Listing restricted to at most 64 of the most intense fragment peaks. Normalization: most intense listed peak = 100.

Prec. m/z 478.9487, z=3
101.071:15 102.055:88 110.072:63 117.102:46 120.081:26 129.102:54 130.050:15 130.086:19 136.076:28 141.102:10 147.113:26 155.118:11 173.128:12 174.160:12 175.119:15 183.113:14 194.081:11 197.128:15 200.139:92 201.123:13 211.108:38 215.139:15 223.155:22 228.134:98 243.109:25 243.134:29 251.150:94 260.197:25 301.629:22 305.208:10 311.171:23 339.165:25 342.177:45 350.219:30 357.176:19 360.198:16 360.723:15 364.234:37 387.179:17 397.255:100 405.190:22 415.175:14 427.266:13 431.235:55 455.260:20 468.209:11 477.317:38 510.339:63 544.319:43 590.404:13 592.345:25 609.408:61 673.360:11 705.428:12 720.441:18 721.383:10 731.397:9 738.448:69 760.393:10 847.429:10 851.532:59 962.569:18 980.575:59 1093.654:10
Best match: VQNIELEVIHLK
Estimated confidence: 0.99
Mods: none; Formula: C65H111N17O19; Theoretical neutral mass: 1433.8242 Da; Intensity explained: 70%; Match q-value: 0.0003; Protein: C-type lectin domain family 3 member B L homeolog precursor (clec3b.L, A2VDD6); Neutral mass: 1433.824 Da; Order not shown by the fragments: V1-Q2
Peak labels: 147.113 (y1); 260.197 (y2); 397.255 (y3); 510.339 (y4); 609.408 (y5); 305.208 (y5^2+); 738.448 (y6); 851.532 (y7); 980.575 (y8); 1093.654 (y9); 228.134 (b2); 342.177 (b3); 455.260 (b4); 129.102 (y1-H2O); 130.086 (y1-NH3); 720.441 (y6-H2O); 360.723 (y6-H2O^2+); 962.569 (y8-H2O); 211.108 (b2-NH3); 200.139 (a2); 427.266 (a4); 215.139 (int. IE-CO); 223.155 (int. IH-CO); 243.109 (int. QN); 243.134 (int. IE); 251.150 (int. IH); 339.165 (int. NIE-H2O); 350.219 (int. VIH); 357.176 (int. NIE); 364.234 (int. IHL); 101.071 (immonium Q); 102.055 (immonium E); 110.072 (immonium H)

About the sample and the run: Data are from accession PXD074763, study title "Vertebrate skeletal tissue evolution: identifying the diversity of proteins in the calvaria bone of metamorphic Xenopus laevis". This sample is of Xenopus laevis origin. The sample: material: calvaria bone (frontoparietal); time: stage NF60 (metamorphic tadpole). The digesting enzyme was trypsin. The instrument was Q Exactive HF-X. Processing: isotope clusters collapsed and converted to charge 1; other peaks left as measured.